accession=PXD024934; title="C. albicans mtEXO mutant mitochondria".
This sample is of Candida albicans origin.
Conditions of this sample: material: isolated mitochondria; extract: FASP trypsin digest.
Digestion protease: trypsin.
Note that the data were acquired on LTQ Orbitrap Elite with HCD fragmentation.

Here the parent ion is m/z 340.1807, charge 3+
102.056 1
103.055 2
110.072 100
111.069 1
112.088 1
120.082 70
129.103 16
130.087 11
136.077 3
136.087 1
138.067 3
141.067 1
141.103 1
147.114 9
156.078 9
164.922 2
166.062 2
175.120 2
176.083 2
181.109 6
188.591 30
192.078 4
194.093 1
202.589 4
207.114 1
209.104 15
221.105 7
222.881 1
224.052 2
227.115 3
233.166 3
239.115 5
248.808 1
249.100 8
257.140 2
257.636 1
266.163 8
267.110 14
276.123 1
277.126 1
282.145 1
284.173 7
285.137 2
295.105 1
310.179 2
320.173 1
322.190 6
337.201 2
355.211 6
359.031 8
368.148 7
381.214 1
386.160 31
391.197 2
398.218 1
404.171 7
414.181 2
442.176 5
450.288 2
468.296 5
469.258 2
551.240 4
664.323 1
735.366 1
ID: HEHFLAHK 99%
Molecular formula: C47H67N15O11; Calculated mass: 1017.5144 Da; Error: +5.7 ppm; Explained intensity: 76%; Bonds covered: 6 of 7; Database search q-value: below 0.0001; Organism: Candida albicans; Measured neutral mass: 1017.520 Da; Stretches of unproven order: H1-E2
Ions assigned:
imm E: 102.056
imm H: 110.072
imm F: 120.082
y1-H2O: 129.103
y1-NH3: 130.087
y1: 147.114
int. AH-CO: 181.109
b3++: 202.589
int. AH: 209.104
a2: 239.115
b2-H2O: 249.100
int. HF-CO: 257.140
y2-H2O: 266.163
b2: 267.110
b4++: 276.123
y2: 284.173
int. HF: 285.137
int. LAH: 322.190
y3-H2O: 337.201
y3: 355.211
b3-H2O: 386.160
int. HFL: 398.218
b3: 404.171
int. EHF: 414.181
y4-H2O: 450.288
y4: 468.296
int. HFLA: 469.258
b4: 551.240
b5: 664.323
b6: 735.366